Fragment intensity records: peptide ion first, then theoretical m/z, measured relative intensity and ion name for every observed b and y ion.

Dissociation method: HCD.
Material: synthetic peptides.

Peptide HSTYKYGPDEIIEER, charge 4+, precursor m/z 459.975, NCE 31
175.119;28 "y1"
225.098;18 "b2"
273.648;10 "y4++"
304.162;45 "y2"
419.198;5 "b7++"
433.204;100 "y3"
467.725;1 "b8++"
489.209;12 "b4"
525.238;26 "b9++"
546.288;98 "y4"
589.759;36 "b10++"
617.304;6 "b5"
646.301;11 "b11++"
659.372;11 "y5"
1178.511;2 "b10"

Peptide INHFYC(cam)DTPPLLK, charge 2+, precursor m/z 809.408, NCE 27
147.113;11 "y1"
228.134;3 "b2"
260.197;17 "y2"
365.193;42 "b3"
470.334;10 "y4"
512.262;24 "b4"
526.219;2 "b8++"
567.386;37 "y5"
574.745;5 "b9++"
623.271;6 "b10++"
668.434;31 "y6"
675.325;11 "b5"
679.814;6 "b11++"
695.845;100 "y11++"
736.356;6 "b12++"
752.866;33 "y12++"
783.461;7 "y7"
835.356;4 "b6"
943.492;22 "y8"
950.383;16 "b7"
1051.430;20 "b8"
1106.555;52 "y9"
1148.483;2 "b9"
1245.536;2 "b10"
1253.623;41 "y10"
1358.620;10 "b11"
1390.682;9 "y11"
1471.704;5 "b12"

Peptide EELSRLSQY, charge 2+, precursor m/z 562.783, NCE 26
182.081;97 "y1"
259.092;52 "b2"
310.140;18 "y2"
372.177;5 "b3"
397.172;10 "y3"
433.740;8 "y7++"
472.246;7 "b8++"
510.256;4 "y4"
615.310;15 "b5"
666.357;18 "y5"
728.394;22 "b6"
753.389;75 "y6"
815.426;32 "b7"
866.473;100 "y7"
943.484;41 "b8"
995.516;7 "y8"

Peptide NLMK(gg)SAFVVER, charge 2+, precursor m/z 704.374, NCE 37
175.119;24 "y1"
228.134;24 "b2"
304.162;9 "y2"
359.175;8 "b3"
403.230;12 "y3"
502.298;10 "y4"
649.367;19 "y5"
720.404;29 "y6"
807.436;100 "y7"
1049.574;45 "y8"
1180.614;46 "y9"